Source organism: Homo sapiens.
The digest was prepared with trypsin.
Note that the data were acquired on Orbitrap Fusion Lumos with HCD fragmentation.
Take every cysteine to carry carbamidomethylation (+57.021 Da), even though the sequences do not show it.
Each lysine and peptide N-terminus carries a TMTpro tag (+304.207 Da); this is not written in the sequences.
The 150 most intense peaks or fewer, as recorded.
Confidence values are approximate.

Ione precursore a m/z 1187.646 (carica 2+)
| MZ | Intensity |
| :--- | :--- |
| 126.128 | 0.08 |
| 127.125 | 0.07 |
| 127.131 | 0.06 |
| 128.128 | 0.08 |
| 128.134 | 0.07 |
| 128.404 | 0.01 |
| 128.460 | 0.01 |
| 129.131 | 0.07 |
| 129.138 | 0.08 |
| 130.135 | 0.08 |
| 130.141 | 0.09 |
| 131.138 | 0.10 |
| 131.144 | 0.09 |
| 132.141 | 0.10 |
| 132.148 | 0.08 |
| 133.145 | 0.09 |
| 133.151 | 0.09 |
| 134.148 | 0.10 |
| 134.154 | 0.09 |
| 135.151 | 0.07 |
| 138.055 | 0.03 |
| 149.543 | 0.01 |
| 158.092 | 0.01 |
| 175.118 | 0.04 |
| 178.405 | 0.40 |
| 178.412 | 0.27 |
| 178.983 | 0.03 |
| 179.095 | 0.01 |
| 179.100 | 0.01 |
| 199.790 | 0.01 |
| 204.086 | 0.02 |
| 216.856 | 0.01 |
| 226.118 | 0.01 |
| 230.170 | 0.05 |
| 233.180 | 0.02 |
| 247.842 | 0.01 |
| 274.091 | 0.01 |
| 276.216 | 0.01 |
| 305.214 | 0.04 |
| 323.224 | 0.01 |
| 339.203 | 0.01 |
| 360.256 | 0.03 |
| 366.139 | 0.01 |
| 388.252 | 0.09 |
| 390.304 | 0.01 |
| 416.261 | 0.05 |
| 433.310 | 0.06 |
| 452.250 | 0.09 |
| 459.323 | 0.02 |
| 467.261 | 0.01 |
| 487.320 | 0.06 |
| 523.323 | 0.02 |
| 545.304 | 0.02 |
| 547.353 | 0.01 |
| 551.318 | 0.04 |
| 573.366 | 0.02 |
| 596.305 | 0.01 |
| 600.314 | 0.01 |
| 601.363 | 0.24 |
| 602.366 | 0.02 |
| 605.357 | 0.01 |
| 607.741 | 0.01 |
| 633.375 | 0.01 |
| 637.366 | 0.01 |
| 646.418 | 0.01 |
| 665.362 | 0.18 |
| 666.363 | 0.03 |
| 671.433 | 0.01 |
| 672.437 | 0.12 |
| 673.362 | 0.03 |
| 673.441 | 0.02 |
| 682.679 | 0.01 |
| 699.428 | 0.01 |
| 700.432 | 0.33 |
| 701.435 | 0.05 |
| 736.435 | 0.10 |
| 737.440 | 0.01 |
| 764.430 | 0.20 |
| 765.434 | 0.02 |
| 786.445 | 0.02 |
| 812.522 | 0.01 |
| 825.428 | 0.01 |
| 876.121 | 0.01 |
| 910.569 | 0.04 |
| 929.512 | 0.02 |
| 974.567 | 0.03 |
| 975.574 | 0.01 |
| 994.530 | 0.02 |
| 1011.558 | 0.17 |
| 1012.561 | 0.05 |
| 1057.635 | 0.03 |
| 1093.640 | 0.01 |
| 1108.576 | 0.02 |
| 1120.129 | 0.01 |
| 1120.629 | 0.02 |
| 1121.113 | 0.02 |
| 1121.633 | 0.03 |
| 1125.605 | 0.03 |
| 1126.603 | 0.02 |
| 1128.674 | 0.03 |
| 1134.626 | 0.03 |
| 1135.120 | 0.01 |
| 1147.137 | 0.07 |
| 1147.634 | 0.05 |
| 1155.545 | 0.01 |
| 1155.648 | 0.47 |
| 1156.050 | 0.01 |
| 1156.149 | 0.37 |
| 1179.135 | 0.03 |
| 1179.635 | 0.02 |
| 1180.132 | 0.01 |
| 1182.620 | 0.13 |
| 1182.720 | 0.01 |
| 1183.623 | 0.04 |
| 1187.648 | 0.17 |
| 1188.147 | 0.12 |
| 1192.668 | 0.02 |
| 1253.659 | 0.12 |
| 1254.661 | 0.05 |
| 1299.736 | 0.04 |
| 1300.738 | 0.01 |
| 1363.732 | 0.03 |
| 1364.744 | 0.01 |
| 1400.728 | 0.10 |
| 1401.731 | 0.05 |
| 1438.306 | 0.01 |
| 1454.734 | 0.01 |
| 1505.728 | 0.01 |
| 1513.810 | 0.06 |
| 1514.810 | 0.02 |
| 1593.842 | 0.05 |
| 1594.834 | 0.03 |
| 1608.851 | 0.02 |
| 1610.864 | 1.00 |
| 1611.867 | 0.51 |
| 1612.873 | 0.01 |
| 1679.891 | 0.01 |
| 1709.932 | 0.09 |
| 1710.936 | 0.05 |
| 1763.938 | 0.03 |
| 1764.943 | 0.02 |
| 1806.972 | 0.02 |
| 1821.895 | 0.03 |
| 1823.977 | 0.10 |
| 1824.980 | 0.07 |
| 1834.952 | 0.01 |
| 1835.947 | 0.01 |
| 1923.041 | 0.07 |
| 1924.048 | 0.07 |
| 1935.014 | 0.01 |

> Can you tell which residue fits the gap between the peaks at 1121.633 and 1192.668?
A residue mass of 71.037, that of alanine (A), matches the observed gap of 71.035.

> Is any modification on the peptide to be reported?
Yes, as follows: oxidation on M1.

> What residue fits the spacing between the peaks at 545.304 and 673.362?
The peaks are 128.058 apart, matching glutamine (Q) with residue mass 128.059.

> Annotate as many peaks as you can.
126.13: reporter | 127.13: reporter | 127.13: reporter | 128.13: reporter | 128.13: reporter | 129.13: reporter | 129.14: reporter | 130.14: reporter | 130.14: reporter | 131.14: reporter | 131.14: reporter | 132.14: reporter | 132.15: reporter | 133.15: reporter | 133.15: reporter | 134.15: reporter | 134.15: reporter | 135.15: reporter | 158.09: y1-NH3 | 175.12: y1 | 226.12: PQ internal | 305.21: whole tag | 339.20: PQL internal | 416.26: y3 | 452.25: b1 | 467.26: PQLQ internal | 487.32: b2-CH4SO | 523.32: a2 | 545.30: y4 | 551.32: b2 | 596.31: PQLQE internal | 600.31: PLFAGN internal | 601.36: b3-CH4SO | 602.37: b3-CH4SO iso1 | 637.37: a3 | 665.36: b3 | 666.36: b3 iso1 | 673.36: y5 | 700.43: b4-CH4SO | 701.44: b4-CH4SO iso1 | 736.44: a4 | 737.44: a4 iso1 | 764.43: b4 | 765.43: b4 iso1 | 786.45: y6 | 910.57: b6-CH4SO | 974.57: b6 | 975.57: b6 iso1 | 994.53: y8-NH3 | 1011.56: y8 | 1012.56: y8 iso1 | 1057.64: b7-CH4SO | 1093.64: a7 | 1108.58: y9-NH3 | 1121.63: b7 | 1125.61: y9 | 1126.60: y9 iso1 | 1128.67: b8-CH4SO | 1155.65: parent-CH4SO++ | 1156.15: parent-CH4SO++ iso1 | 1179.14: parent-NH3++ | 1179.64: parent-NH3++ iso1 | 1180.13: parent-NH3++ iso2 | 1182.62: y10 | 1183.62: y10 iso1 | 1187.65: parent++ | 1188.15: parent++ iso1 | 1192.67: b8 | 1253.66: y11 | 1254.66: y11 iso1 | 1299.74: b10-CH4SO | 1300.74: b10-CH4SO iso1 | 1363.73: b10 | 1364.74: b10 iso1 | 1400.73: y12 | 1401.73: y12 iso1 | 1513.81: y13 | 1514.81: y13 iso1 | 1593.84: y14-NH3 | 1594.83: y14-NH3 iso1 | 1610.86: y14 | 1611.87: y14 iso1 | 1612.87: y14 iso2 | 1709.93: y15 | 1710.94: y15 iso1 | 1823.98: y16 | 1824.98: y16 iso1 | 1923.04: y17 | 1924.05: y17 iso1

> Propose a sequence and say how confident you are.
M(ox)VNVPLFAGNPQLQEQLR
Reliability: 0.99

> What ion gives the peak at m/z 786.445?
m/z 786.445 represents y6, namely the last 6 residues (LQEQLR), charge 1+.

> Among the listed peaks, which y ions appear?
y1, y3, y4, y5, y6, y8, y9, y10, y11, y12, y13, y14, y15, y16 and y17.

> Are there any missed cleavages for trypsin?
Missed cleavages: none.

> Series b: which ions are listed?
b1, b2, b3, b4, b6, b7, b8 and b10.